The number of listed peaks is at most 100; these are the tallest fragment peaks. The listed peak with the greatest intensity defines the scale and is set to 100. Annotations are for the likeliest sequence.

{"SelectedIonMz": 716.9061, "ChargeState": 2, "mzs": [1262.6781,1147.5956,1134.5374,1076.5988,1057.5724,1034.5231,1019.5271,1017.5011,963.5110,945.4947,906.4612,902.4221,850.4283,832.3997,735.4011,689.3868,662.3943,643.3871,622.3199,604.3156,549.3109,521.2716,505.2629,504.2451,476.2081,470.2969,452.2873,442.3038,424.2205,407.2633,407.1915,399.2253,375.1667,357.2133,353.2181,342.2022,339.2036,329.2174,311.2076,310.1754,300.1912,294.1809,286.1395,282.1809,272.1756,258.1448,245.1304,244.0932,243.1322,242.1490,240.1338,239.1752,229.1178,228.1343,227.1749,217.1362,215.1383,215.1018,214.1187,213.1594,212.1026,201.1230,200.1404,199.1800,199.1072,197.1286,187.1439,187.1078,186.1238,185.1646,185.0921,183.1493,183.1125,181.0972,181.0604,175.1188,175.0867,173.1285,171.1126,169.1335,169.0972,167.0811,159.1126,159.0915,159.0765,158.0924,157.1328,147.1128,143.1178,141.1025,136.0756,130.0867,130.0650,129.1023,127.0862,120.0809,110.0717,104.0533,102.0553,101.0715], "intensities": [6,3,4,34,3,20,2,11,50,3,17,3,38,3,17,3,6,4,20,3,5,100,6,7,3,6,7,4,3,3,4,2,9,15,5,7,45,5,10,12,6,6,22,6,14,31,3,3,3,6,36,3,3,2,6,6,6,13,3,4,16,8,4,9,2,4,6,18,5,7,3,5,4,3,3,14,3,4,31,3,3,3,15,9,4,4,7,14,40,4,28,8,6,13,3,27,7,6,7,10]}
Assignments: 147.1128 y1 +K, 310.1754 y2 +Y, 424.2205 y3 +N, 521.2716 y4 +P, 622.3199 y5 +T, 735.4011 y6 +L, 850.4283 y7 +D, 963.5110 y8 +L, 1076.5988 y9 +I, 171.1126 b2 +GI, 258.1448 b3 +S, 357.2133 b4 +V, 470.2969 b5 +I, 129.1023 y1-H2O, 130.0867 y1-NH3, 407.1915 y3-NH3, 504.2451 y4-NH3, 945.4947 y8-H2O, 240.1338 b3-H2O, 339.2036 b4-H2O, 452.2873 b5-H2O, 143.1178 a2, 329.2174 a4, 442.3038 a5, 159.1126 int. SV-CO, 169.0972 int. SV-H2O, 173.1285 int. IS-CO, 181.0972 int. TP-H2O, 183.1125 int. IS-H2O, 185.1646 int. VI-CO, 187.1078 int. SV, 187.1439 int. LT-CO, 197.1286 int. LT-H2O, 199.1072 int. TP, 199.1800 int. IL-CO, 201.1230 int. IS, 212.1026 int. PN, 213.1594 int. VI, 215.1383 int. LT, 227.1749 int. IL, 229.1178 int. LD, 282.1809 int. ISV-H2O, 300.1912 int. ISV, 342.2022 int. ILD, 375.1667 int. PNY, 136.0756 imm. Y
Candidate peptides:
1. GISVILDLTPNYK 99%
PTMs: none | Molecular formula: C66H109N15O20 | Monoisotopic mass: 1431.7973 Da | Intensity explained: 68% | Bonds covered: 11 of 12 | Protein match: Solute carrier family 3 member 2b isoform X1 (slc3a2b, A0ACD6B586) | Protein positions: 194-206 | Species: Danio rerio

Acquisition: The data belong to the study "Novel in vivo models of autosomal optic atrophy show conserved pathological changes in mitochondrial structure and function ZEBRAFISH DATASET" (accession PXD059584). The sample material stems from Danio rerio. The study tests how loss of Opa1, the gene behind autosomal optic atrophy, affects mitochondrial proteins in vivo, using zebrafish opa1 crispant larvae. Heads of opa1 crispant and buffer-injected control larvae at about 123 hours post fertilisation were compared by label-free proteomics. The sample: material: larval heads. Cleaved with trypsin. Instrument | Q Exactive. Fragment peaks have been charge-reduced to 1+ wherever their charge could be determined.